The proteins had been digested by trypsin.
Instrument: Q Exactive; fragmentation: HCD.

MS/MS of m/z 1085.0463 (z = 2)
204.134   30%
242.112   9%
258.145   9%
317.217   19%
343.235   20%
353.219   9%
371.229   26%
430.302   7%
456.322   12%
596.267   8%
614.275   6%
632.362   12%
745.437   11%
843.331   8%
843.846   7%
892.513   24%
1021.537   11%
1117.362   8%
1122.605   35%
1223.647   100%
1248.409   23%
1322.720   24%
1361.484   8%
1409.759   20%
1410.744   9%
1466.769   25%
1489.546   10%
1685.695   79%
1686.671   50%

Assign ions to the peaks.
{"y2": 204.134, "y3": 317.217, "y4": 430.302, "y6": 632.362, "y7": 745.437, "y8": 892.513, "y10": 1122.605, "y11": 1223.647, "y12": 1322.720, "y13": 1409.759, "y14": 1466.769}

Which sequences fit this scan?
(+42.01)-SGKASTEGSVTTEFLSDIIGK
Confidence: 0.95

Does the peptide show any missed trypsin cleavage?
1 (after K3).